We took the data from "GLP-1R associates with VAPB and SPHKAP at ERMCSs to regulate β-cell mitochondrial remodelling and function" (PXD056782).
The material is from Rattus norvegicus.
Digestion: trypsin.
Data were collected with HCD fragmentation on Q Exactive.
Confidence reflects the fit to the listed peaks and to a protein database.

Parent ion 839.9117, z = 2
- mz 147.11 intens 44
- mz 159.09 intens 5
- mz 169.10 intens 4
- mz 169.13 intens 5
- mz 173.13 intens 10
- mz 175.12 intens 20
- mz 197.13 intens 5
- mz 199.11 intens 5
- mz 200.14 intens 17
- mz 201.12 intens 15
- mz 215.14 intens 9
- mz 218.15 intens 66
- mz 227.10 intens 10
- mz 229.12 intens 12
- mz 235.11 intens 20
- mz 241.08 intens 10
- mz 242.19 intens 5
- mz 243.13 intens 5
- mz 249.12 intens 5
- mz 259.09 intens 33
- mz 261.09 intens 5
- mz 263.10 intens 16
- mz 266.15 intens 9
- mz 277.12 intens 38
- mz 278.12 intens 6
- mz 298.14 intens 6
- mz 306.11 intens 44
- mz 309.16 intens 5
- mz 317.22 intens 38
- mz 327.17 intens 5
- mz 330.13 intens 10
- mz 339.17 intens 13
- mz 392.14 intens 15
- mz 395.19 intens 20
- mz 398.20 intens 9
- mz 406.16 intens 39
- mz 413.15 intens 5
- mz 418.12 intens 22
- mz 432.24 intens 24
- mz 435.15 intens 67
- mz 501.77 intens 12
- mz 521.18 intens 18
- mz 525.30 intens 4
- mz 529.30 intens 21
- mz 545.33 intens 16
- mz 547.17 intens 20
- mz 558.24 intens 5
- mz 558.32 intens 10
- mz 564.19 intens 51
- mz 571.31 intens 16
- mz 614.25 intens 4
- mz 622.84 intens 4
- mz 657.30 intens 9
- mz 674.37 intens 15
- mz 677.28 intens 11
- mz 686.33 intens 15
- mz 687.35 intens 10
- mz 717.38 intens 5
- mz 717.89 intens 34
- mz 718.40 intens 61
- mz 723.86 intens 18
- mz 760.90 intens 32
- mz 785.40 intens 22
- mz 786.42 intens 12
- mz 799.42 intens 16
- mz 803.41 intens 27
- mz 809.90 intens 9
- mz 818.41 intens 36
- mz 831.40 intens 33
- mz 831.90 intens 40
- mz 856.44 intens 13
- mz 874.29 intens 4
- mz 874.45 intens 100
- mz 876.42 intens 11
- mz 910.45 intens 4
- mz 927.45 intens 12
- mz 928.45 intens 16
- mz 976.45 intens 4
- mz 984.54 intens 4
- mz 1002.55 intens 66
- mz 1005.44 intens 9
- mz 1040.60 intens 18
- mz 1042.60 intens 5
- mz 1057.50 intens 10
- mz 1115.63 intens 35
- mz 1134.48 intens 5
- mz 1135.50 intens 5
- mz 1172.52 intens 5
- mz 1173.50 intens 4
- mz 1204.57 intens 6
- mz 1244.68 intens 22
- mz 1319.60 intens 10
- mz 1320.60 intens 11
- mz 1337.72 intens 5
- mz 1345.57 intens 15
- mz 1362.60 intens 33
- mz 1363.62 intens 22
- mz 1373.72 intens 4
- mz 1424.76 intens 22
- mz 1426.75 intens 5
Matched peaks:
mz,ion
147.11,y1
218.15,y2
317.22,y3
432.24,y4
545.33,y5
674.37,y6
803.41,y7
874.45,y8
1002.55,y9
501.77,y9²⁺
1115.63,y10
558.32,y10²⁺
1244.68,y11
622.84,y11²⁺
1373.72,y12
760.90,y13²⁺
306.11,b2
435.15,b3
564.19,b4
677.28,b5
1362.60,b11
200.14,y2-H2O
201.12,y2-NH3
785.40,y7-H2O
856.44,y8-H2O
984.54,y9-H2O
1345.57,b11-NH3
831.40,p-NH3²⁺
215.14,int(EL-CO)
229.12,int(ID)
241.08,int(EE-H2O)
242.19,int(LK)
243.13,int(EL)
249.12,int(FE-CO)
259.09,int(EE)
277.12,int(FE)
330.13,int(AEE)
406.16,int(FEE)
831.90,p-NH3²⁺ M+1
First choice: [Carbamyl]-DFEELKAEEIDVAK (confidence 90%)
PTMs: carbamylation on the N-terminus | Chemical formula: C73H115N17O28 | Theoretical neutral mass: 1677.8097 Da | Mass error: -0.5 ppm | Backbone bonds with an ion: 13 of 13 | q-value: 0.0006 | Neutral mass: 1677.809 Da | Stretches of unproven order: none